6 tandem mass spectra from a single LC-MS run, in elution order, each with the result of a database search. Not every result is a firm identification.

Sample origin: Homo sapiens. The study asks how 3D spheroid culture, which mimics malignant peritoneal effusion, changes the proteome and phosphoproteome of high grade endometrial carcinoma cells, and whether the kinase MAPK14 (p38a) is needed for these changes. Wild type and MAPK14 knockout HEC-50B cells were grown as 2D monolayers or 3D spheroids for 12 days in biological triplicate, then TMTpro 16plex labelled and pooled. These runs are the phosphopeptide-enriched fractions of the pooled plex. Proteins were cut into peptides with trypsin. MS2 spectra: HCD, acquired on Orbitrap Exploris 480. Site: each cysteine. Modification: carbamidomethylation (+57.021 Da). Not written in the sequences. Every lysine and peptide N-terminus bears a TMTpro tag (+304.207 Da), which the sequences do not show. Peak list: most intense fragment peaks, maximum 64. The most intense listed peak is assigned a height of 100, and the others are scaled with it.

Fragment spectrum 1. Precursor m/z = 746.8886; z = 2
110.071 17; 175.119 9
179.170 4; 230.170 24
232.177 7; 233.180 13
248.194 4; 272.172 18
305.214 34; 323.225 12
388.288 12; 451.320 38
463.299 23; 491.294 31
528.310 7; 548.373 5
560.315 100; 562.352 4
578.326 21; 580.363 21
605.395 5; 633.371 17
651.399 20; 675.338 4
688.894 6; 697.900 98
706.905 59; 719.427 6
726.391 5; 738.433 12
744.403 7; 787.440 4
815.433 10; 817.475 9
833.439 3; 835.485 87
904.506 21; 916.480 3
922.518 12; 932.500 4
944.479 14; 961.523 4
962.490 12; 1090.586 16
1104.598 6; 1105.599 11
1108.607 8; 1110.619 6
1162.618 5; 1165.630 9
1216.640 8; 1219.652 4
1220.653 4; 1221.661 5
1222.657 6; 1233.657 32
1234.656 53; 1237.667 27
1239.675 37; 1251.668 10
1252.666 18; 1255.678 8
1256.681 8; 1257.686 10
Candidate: WDATS[Phospho]PK, 55%; WDAT[Phospho]SPK, 40%
Localization is not certain.
Precursor neutral mass: 1491.763 Da
Peaks accounted for (best match):
110.071 17 = ?; 175.119 9 = ?
179.170 4 = ?; 230.170 24 = ?
232.177 7 = ?; 233.180 13 = ?
248.194 4 = ?; 272.172 18 = ?
305.214 34 = intact tag; 323.225 12 = ?
388.288 12 = ?; 451.320 38 = y1
463.299 23 = a1; 491.294 31 = b1
528.310 7 = ?; 548.373 5 = y2
560.315 100 = ?; 562.352 4 = ?
578.326 21 = a2; 580.363 21 = ?
605.395 5 = ?; 633.371 17 = ?
651.399 20 = ?; 675.338 4 = ?
688.894 6 = ?; 697.900 98 = precursor-H3PO4 2+
706.905 59 = ?; 719.427 6 = ?
726.391 5 = ?; 738.433 12 = ?
744.403 7 = ?; 787.440 4 = ?
815.433 10 = ?; 817.475 9 = ?
833.439 3 = ?; 835.485 87 = ?
904.506 21 = y6-H3PO4; 916.480 3 = ?
922.518 12 = ?; 932.500 4 = ?
944.479 14 = b6-H3PO4; 961.523 4 = ?
962.490 12 = ?; 1090.586 16 = ?
1104.598 6 = ?; 1105.599 11 = ?
1108.607 8 = ?; 1110.619 6 = ?
1162.618 5 = ?; 1165.630 9 = ?
1216.640 8 = ?; 1219.652 4 = ?
1220.653 4 = ?; 1221.661 5 = ?
1222.657 6 = ?; 1233.657 32 = ?
1234.656 53 = ?; 1237.667 27 = ?
1239.675 37 = ?; 1251.668 10 = ?
1252.666 18 = ?; 1255.678 8 = ?
1256.681 8 = ?; 1257.686 10 = ?

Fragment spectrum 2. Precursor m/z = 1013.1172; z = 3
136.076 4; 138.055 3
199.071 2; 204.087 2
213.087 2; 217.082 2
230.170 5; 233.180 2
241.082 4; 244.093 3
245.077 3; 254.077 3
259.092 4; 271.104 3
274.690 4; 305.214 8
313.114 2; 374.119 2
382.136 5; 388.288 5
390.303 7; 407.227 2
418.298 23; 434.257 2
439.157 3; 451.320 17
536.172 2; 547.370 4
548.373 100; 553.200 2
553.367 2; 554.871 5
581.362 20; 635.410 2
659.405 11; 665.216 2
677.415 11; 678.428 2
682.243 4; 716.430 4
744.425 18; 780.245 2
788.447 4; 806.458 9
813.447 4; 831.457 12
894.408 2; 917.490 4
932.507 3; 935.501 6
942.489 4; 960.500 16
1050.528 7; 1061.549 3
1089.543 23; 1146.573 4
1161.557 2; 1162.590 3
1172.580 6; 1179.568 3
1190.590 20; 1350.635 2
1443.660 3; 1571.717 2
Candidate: IYYSEETSS[Phospho]DQGNEDEEEPK, 70%; IYYSEETS[Phospho]SDQGNEDEEEPK, 25%
Localization is not certain.
Precursor neutral mass: 3036.330 Da
Peaks accounted for (best match):
136.076 4 = immonium Y; 138.055 3 = ?
199.071 2 = internal-SE-H2O; 204.087 2 = ?
213.087 2 = ?; 217.082 2 = internal-SE
230.170 5 = ?; 233.180 2 = ?
241.082 4 = internal-EE-H2O; 244.093 3 = internal-DQ
245.077 3 = internal-ED; 254.077 3 = ?
259.092 4 = internal-EE; 271.104 3 = ?
274.690 4 = y2 2+; 305.214 8 = intact tag
313.114 2 = ?; 374.119 2 = internal-EDE
382.136 5 = ?; 388.288 5 = ?
390.303 7 = a1; 407.227 2 = ?
418.298 23 = b1; 434.257 2 = ?
439.157 3 = ?; 451.320 17 = y1
536.172 2 = ?; 547.370 4 = ?
548.373 100 = y2; 553.200 2 = ?
553.367 2 = a2; 554.871 5 = ?
581.362 20 = b2; 635.410 2 = ?
659.405 11 = y3-H2O; 665.216 2 = ?
677.415 11 = y3; 678.428 2 = ?
682.243 4 = ?; 716.430 4 = a3
744.425 18 = b3; 780.245 2 = ?
788.447 4 = y4-H2O; 806.458 9 = y4
813.447 4 = b4-H2O; 831.457 12 = b4
894.408 2 = ?; 917.490 4 = y5-H2O
932.507 3 = a5; 935.501 6 = y5
942.489 4 = b5-H2O; 960.500 16 = b5
1050.528 7 = y6; 1061.549 3 = a6
1089.543 23 = b6; 1146.573 4 = ?
1161.557 2 = y7-H2O; 1162.590 3 = a7
1172.580 6 = b7-H2O; 1179.568 3 = y7
1190.590 20 = b7; 1350.635 2 = y9
1443.660 3 = ?; 1571.717 2 = ?

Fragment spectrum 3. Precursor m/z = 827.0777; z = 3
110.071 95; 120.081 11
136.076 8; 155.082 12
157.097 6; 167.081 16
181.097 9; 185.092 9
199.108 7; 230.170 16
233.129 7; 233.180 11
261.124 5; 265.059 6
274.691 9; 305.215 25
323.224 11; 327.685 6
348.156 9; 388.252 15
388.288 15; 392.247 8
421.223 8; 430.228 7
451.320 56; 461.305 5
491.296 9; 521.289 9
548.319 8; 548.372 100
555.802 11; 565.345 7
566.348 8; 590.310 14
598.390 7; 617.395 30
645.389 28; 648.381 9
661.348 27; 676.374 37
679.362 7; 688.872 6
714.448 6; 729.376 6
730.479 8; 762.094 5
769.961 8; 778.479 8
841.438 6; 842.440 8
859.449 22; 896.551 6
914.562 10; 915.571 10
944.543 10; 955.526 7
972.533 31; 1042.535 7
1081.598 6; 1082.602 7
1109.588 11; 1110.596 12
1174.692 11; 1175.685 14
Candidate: SESAPT[Phospho]LHPYSPLS[Phospho]PK, 55%; SES[Phospho]APTLHPYSPLS[Phospho]PK, 40%
Localization is not certain.
Precursor neutral mass: 2478.211 Da
Peaks accounted for (best match):
110.071 95 = immonium H; 120.081 11 = ?
136.076 8 = immonium Y; 155.082 12 = ?
157.097 6 = internal-SP-CO; 167.081 16 = internal-SP-H2O
181.097 9 = ?; 185.092 9 = internal-SP
199.108 7 = ?; 230.170 16 = ?
233.129 7 = internal-PY-CO; 233.180 11 = ?
261.124 5 = internal-PY; 265.059 6 = internal-S[Phospho]P
274.691 9 = y2 2+; 305.215 25 = intact tag
323.224 11 = ?; 327.685 6 = ?
348.156 9 = internal-PYS; 388.252 15 = ?
388.288 15 = ?; 392.247 8 = b1
421.223 8 = ?; 430.228 7 = ?
451.320 56 = y1; 461.305 5 = ?
491.296 9 = ?; 521.289 9 = b2
548.319 8 = ?; 548.372 100 = y2
555.802 11 = ?; 565.345 7 = ?
566.348 8 = ?; 590.310 14 = b3-H2O
598.390 7 = ?; 617.395 30 = y3-H3PO4
645.389 28 = ?; 648.381 9 = ?
661.348 27 = b4-H2O; 676.374 37 = ?
679.362 7 = b4; 688.872 6 = ?
714.448 6 = ?; 729.376 6 = ?
730.479 8 = y4-H3PO4; 762.094 5 = ?
769.961 8 = ?; 778.479 8 = ?
841.438 6 = ?; 842.440 8 = ?
859.449 22 = b6-H3PO4; 896.551 6 = ?
914.562 10 = y6-H3PO4; 915.571 10 = y6-H3PO4 13C
944.543 10 = ?; 955.526 7 = ?
972.533 31 = b7-H3PO4; 1042.535 7 = ?
1081.598 6 = ?; 1082.602 7 = ?
1109.588 11 = b8-H3PO4; 1110.596 12 = b8-H3PO4 13C
1174.692 11 = ?; 1175.685 14 = ?

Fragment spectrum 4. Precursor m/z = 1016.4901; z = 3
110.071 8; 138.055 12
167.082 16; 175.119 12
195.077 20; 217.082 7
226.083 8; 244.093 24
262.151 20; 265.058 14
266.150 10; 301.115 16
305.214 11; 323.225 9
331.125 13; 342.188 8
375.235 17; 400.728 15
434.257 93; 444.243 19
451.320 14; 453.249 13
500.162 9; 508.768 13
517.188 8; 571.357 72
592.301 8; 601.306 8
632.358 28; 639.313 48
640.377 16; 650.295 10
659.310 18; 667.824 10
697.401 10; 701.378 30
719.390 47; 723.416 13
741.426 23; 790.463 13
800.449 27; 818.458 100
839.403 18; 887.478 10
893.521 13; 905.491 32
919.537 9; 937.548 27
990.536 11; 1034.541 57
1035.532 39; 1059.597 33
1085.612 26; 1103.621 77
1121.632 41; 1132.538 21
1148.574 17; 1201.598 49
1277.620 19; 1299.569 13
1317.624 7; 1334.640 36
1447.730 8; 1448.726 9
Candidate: EPTSVSENEGISTIPS[Phospho]PVTS[Phospho]PVLSR, 98%
Modifications: phosphorylation on S16 and phosphorylation on S20
Error: +0.4 ppm
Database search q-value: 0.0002
Precursor neutral mass: 3046.448 Da
Peaks accounted for:
110.071 8 = ?; 138.055 12 = ?
167.082 16 = ?; 175.119 12 = y1
195.077 20 = ?; 217.082 7 = internal-SE
226.083 8 = internal-EN-H2O; 244.093 24 = internal-EN
262.151 20 = y2; 265.058 14 = internal-PS[Phospho]
266.150 10 = ?; 301.115 16 = internal-NEG
305.214 11 = intact tag; 323.225 9 = ?
331.125 13 = internal-SEN; 342.188 8 = ?
375.235 17 = y3; 400.728 15 = ?
434.257 93 = b1; 444.243 19 = ?
451.320 14 = ?; 453.249 13 = ?
500.162 9 = ?; 508.768 13 = ?
517.188 8 = ?; 571.357 72 = y5
592.301 8 = ?; 601.306 8 = y11-H3PO4 2+
632.358 28 = b3; 639.313 48 = ?
640.377 16 = y6-H3PO4; 650.295 10 = y11 2+
659.310 18 = ?; 667.824 10 = ?
697.401 10 = ?; 701.378 30 = b4-H2O
719.390 47 = b4; 723.416 13 = ?
741.426 23 = y7-H3PO4; 790.463 13 = a5
800.449 27 = b5-H2O; 818.458 100 = b5
839.403 18 = y7; 887.478 10 = b6-H2O
893.521 13 = ?; 905.491 32 = b6
919.537 9 = ?; 937.548 27 = y9-H3PO4
990.536 11 = ?; 1034.541 57 = b7
1035.532 39 = y9; 1059.597 33 = ?
1085.612 26 = ?; 1103.621 77 = ?
1121.632 41 = ?; 1132.538 21 = ?
1148.574 17 = b8; 1201.598 49 = y11-H3PO4
1277.620 19 = b9; 1299.569 13 = y11
1317.624 7 = b10-NH3; 1334.640 36 = b10
1447.730 8 = b11; 1448.726 9 = b11 13C

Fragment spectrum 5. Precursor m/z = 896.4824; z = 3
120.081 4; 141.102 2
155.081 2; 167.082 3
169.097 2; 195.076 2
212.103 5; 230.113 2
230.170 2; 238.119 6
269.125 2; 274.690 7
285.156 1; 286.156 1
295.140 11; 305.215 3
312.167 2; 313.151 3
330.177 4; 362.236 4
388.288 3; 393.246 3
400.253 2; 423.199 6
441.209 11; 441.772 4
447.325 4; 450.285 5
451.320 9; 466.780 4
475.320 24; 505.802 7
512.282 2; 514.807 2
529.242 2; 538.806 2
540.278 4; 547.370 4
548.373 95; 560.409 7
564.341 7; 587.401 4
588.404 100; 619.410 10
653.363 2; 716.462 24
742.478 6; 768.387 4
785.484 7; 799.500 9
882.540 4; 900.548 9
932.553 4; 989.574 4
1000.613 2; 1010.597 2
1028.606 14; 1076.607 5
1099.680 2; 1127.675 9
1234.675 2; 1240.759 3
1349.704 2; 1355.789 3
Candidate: GLLPGGTQVLDGTSGFS[Phospho]PAPK, 99%
Modifications: phosphorylation on S17
Error: +0.9 ppm
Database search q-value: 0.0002
Precursor neutral mass: 2686.425 Da
Peaks accounted for:
120.081 4 = immonium F; 141.102 2 = internal-PA-CO
155.081 2 = internal-PG; 167.082 3 = ?
169.097 2 = internal-PA; 195.076 2 = ?
212.103 5 = internal-PGG; 230.113 2 = internal-TQ
230.170 2 = ?; 238.119 6 = ?
269.125 2 = ?; 274.690 7 = y2 2+
285.156 1 = ?; 286.156 1 = ?
295.140 11 = ?; 305.215 3 = intact tag
312.167 2 = ?; 313.151 3 = internal-PGGT
330.177 4 = ?; 362.236 4 = b1
388.288 3 = ?; 393.246 3 = y5-H3PO4 2+
400.253 2 = ?; 423.199 6 = ?
441.209 11 = internal-PGGTQ; 441.772 4 = ?
447.325 4 = a2; 450.285 5 = ?
451.320 9 = y1; 466.780 4 = y6-H3PO4 2+
475.320 24 = b2; 505.802 7 = ?
512.282 2 = ?; 514.807 2 = ?
529.242 2 = ?; 538.806 2 = y8-H3PO4 2+
540.278 4 = internal-PGGTQV; 547.370 4 = ?
548.373 95 = y2; 560.409 7 = a3
564.341 7 = ?; 587.401 4 = ?
588.404 100 = b3; 619.410 10 = y3
653.363 2 = ?; 716.462 24 = y4
742.478 6 = b5; 768.387 4 = ?
785.484 7 = y5-H3PO4; 799.500 9 = b6
882.540 4 = b7-H2O; 900.548 9 = b7
932.553 4 = y6-H3PO4; 989.574 4 = y7-H3PO4
1000.613 2 = a8; 1010.597 2 = b8-H2O
1028.606 14 = b8; 1076.607 5 = y8-H3PO4
1099.680 2 = a9; 1127.675 9 = b9
1234.675 2 = y10-H3PO4; 1240.759 3 = b10
1349.704 2 = y11-H3PO4; 1355.789 3 = b11

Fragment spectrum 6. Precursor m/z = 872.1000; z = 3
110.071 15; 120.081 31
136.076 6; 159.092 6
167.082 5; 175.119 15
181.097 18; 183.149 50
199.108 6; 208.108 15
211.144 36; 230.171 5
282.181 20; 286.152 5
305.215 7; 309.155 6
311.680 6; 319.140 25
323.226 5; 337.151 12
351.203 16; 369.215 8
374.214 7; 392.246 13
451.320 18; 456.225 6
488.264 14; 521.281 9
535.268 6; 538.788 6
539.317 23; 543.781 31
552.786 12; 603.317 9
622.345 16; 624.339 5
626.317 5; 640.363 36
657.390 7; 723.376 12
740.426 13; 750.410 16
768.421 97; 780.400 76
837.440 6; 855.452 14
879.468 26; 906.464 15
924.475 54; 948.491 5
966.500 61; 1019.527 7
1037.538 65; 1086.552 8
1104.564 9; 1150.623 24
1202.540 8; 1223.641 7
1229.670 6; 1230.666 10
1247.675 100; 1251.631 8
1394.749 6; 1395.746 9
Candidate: SFTQSS[Phospho]PTFPLASVGTTFAQR, 98%
Modifications: phosphorylation on S6
Error: -0.7 ppm
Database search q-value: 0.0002
Precursor neutral mass: 2613.278 Da
Peaks accounted for:
110.071 15 = ?; 120.081 31 = immonium F
136.076 6 = ?; 159.092 6 = ?
167.082 5 = ?; 175.119 15 = y1
181.097 18 = internal-PT-H2O; 183.149 50 = internal-PL-CO
199.108 6 = internal-PT; 208.108 15 = ?
211.144 36 = internal-PL; 230.171 5 = ?
282.181 20 = internal-PLA; 286.152 5 = y2-NH3
305.215 7 = intact tag; 309.155 6 = ?
311.680 6 = ?; 319.140 25 = ?
323.226 5 = ?; 337.151 12 = ?
351.203 16 = ?; 369.215 8 = internal-PLAS
374.214 7 = y3; 392.246 13 = b1
451.320 18 = ?; 456.225 6 = ?
488.264 14 = ?; 521.281 9 = y4
535.268 6 = ?; 538.788 6 = ?
539.317 23 = b2; 543.781 31 = ?
552.786 12 = ?; 603.317 9 = ?
622.345 16 = ?; 624.339 5 = y12 2+
626.317 5 = ?; 640.363 36 = b3
657.390 7 = ?; 723.376 12 = y6
740.426 13 = a4; 750.410 16 = b4-H2O
768.421 97 = b4; 780.400 76 = y7
837.440 6 = b5-H2O; 855.452 14 = b5
879.468 26 = y8; 906.464 15 = ?
924.475 54 = b6-H3PO4; 948.491 5 = y9-H2O
966.500 61 = y9; 1019.527 7 = y10-H2O
1037.538 65 = y10; 1086.552 8 = ?
1104.564 9 = ?; 1150.623 24 = y11
1202.540 8 = b8-H2O; 1223.641 7 = ?
1229.670 6 = y12-H2O; 1230.666 10 = ?
1247.675 100 = y12; 1251.631 8 = ?
1394.749 6 = y13; 1395.746 9 = y13 13C